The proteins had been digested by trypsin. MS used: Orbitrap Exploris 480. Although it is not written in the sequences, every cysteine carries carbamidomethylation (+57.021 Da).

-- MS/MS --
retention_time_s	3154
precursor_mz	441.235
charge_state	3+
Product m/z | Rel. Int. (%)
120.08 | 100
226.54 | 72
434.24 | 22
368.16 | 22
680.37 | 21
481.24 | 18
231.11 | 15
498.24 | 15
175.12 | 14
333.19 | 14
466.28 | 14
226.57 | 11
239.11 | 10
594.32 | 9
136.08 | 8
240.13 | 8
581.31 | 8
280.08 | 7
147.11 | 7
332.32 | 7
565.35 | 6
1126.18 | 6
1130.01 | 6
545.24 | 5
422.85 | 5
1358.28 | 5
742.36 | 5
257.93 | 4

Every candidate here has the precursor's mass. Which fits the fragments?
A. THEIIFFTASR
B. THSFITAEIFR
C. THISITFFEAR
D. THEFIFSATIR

A
Tally of matched b and y ions: 8 for A, 2 for B, 2 for C and 3 for D.

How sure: 0.99
Fragment ions: immonium F (120.08) | y1 (175.12) | b2 (239.11) | y3 (333.19) | b3 (368.16) | y4 (434.24) | b4 (481.24) | y5 (581.31) | b5 (594.32)